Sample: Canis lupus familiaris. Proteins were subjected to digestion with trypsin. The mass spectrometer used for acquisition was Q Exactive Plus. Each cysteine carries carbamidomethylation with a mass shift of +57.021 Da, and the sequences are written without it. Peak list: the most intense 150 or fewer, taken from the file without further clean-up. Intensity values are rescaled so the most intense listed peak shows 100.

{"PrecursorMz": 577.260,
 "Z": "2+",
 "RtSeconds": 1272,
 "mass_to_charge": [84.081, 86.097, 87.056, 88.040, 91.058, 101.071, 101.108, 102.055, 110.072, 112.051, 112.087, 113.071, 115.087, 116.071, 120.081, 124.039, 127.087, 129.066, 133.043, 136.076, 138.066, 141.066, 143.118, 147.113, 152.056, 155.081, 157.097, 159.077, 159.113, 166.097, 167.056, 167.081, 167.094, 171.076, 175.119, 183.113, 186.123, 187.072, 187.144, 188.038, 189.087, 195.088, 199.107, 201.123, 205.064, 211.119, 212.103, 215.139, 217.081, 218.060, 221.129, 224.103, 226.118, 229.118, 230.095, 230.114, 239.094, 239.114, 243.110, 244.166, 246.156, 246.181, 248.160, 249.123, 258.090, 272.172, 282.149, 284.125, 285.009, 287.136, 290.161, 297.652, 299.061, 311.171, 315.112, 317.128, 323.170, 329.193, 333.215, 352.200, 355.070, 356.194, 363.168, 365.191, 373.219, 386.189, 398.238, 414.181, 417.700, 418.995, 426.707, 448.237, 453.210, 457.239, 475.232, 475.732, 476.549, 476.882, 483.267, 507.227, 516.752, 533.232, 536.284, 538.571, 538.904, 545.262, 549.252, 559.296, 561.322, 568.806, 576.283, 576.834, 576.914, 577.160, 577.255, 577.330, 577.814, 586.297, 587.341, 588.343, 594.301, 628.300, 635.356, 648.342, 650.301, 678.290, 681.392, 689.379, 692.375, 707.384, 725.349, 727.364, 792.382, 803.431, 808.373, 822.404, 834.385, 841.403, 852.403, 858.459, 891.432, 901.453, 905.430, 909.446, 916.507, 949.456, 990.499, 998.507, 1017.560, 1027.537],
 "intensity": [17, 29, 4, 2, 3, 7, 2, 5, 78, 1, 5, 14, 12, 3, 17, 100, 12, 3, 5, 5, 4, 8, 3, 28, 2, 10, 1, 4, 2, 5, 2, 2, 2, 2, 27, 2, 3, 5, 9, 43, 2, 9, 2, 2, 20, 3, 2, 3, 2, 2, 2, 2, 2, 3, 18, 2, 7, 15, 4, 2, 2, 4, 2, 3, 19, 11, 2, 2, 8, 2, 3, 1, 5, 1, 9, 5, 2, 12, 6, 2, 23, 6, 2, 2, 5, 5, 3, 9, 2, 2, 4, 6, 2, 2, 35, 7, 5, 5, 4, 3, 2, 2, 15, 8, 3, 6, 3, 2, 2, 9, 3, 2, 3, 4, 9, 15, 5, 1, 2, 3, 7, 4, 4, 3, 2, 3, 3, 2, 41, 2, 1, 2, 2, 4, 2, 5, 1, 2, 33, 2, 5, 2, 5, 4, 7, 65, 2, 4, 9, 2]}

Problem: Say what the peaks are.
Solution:
ion	m/z
y(1)	175.12
y(2)	272.17
y(3)	373.22
y(4)	536.28
y(5)	635.36
y(6)	692.38
y(7)	852.40
y(7)(2+)	426.71
y(8)	949.46
y(8)(2+)	475.23
b(2)	205.06
y(3)-NH3	356.19
y(7)-H2O	834.39
y(7)-H2O(2+)	417.70
b(2)-CH4SO	141.07
prec-CH4SO(2+)	545.26
PCG internal	315.11
CGV internal	317.13
PCGV internal	414.18
PCGVYT internal	678.29
imm(R-NH3)	112.09
imm(C(cam))	133.04
imm(Y)	136.08
y(8)(2+) M+1	475.73

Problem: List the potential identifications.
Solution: GM[+15.9949]PCGVYTPR
Confidence: near certain, 99%
Alternatives: none in contention
Probable co-eluting peptide: HTLNQIDSVK [z=2] - y(1) 147.11, b(2) 239.11, y(2) 246.18, y(3) 333.22, b(3) 352.20, y(4) 448.24, y(5) 561.32, b(5) 594.30, y(6) 689.38, b(6) 707.38, y(7) 803.43, b(8) 909.45, y(8) 916.51, y(9) 1017.56